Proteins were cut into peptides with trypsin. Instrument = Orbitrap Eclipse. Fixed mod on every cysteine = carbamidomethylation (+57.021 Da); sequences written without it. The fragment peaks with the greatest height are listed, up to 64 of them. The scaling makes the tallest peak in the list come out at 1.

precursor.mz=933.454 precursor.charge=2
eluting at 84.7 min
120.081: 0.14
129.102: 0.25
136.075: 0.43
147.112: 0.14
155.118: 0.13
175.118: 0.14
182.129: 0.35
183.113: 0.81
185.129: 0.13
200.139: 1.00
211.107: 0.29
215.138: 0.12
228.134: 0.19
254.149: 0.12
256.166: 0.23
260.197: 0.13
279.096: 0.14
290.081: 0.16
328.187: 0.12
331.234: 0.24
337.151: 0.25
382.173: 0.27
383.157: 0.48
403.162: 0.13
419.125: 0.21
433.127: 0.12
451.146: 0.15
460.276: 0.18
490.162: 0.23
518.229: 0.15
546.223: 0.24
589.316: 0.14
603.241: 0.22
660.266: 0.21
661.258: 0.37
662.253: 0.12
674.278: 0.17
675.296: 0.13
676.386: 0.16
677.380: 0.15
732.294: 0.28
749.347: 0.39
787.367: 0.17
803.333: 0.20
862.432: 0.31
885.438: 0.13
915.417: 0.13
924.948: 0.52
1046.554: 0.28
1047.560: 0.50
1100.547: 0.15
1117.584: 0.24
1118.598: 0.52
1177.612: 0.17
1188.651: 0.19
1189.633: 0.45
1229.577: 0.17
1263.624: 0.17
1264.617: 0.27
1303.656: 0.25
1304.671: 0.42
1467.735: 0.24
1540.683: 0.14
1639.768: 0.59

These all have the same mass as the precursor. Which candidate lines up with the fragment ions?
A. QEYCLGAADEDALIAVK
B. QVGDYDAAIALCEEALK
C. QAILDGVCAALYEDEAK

B = QVGDYDAAIALCEEALK. For the b and y ions, the match counts are 1 for A, 11 for B and 1 for C.

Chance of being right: 99%
Annotation: y1 +K 147.11, y2 +L 260.20, y3 +A 331.23, y4 +E 460.28, y5 +E 589.32, y6 +C 749.35, y7 +L 862.43, y9 +IA 1046.55, y10 +A 1117.58, y12 +DA 1303.66, b2 +QV 228.13, y1-18 129.10, b2-17 211.11, b4-18 382.17, b4-17 383.16, b5-17 546.22, b6-18 660.27, b9-18 915.42, a2 200.14, internal AI 185.13, internal AAI 256.17, internal DY 279.10, internal CE 290.08, internal LCE 403.16, internal CEE 419.13, internal GDYD 451.15, internal CEEA 490.16, Imm-Y 136.08